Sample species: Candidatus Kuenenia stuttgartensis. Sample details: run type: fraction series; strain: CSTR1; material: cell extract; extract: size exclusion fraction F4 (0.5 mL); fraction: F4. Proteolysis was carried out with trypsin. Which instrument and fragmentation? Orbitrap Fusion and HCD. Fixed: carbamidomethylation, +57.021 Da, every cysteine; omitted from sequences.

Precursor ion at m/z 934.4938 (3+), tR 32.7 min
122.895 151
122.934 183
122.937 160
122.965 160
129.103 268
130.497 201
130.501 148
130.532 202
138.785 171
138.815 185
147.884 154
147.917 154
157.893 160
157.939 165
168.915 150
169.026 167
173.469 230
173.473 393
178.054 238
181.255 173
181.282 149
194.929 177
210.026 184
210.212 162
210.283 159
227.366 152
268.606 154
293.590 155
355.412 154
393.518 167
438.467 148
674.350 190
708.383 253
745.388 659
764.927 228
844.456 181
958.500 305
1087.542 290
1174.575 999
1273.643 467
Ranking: {"IKEINKPETYAQLVSENVAEQLER": "probable, 90%"}
Modified residues: none
Explained intensity: 39%
Protein match: Small ribosomal subunit protein uS3 (rpsC, Q1Q151)
Residues: 103-126
Precursor neutral mass: 2800.460 Da
Residues the ladder does not order: I1-Q12, E20-R24
Explained peaks:
674.350: y5
745.388: y6
844.456: y7
958.500: y8
1087.542: y9
1174.575: y10
1273.643: y11
708.383: b12²⁺
764.927: b13²⁺